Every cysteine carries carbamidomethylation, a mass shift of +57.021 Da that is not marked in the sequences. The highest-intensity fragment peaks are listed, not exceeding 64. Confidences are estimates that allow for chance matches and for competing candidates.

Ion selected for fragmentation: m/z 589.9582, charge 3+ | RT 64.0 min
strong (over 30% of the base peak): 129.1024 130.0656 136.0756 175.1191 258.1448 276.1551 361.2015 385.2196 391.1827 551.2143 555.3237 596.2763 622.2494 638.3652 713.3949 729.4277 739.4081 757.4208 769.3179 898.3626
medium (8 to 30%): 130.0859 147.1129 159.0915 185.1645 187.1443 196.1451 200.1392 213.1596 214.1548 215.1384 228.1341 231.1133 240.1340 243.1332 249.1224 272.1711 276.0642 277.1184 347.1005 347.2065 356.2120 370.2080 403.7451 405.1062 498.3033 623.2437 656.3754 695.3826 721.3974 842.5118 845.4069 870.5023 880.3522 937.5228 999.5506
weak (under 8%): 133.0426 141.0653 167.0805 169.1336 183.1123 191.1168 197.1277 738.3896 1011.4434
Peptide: RIDIGTTIEFACDEK, 0.99
Molecular formula: C75H122N20O27S
Calculated monoisotopic mass: 1766.8509 Da
Intensity explained: 71%
Bond coverage: 12 of 14
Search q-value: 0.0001
Organism: Dreissena polymorpha
Measured neutral mass: 1766.853 Da
Fragment annotation: b7 = 757.42 | y7 = 898.36 | b7-18 = 739.41 | y6 = 769.32 | y5 = 622.25 | b3 = 385.22 | y1-18 = 129.10 | y4 = 551.21 | b6-18 = 638.37 | b5 = 555.32 | y2 = 276.16 | y2-18 = 258.14 | a7 = 729.43 | y2-17(2+) = 130.07 | y3 = 391.18 | y1 = 147.11 | int TI-28 = 187.14 | y7-18 = 880.35 | b9 = 999.55 | b6 = 656.38 | a8 = 842.51 | b7-18(2+) = 370.21 | int CD = 276.06 | b8 = 870.50 | b4 = 498.30 | y1-17 = 130.09 | int TI = 215.14 | int EF-28 = 249.12 | int IE = 243.13 | int CDE = 405.11 | int ACD = 347.10 | int EF = 277.12 | immonium C(cam) = 133.04 | int TI-18 = 197.13 | y8 = 1011.44

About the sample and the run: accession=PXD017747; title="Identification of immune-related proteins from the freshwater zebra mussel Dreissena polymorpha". The sample was prepared from Dreissena polymorpha. Peptides were produced with trypsin as the protease. The mass spectrometer was Q Exactive HF.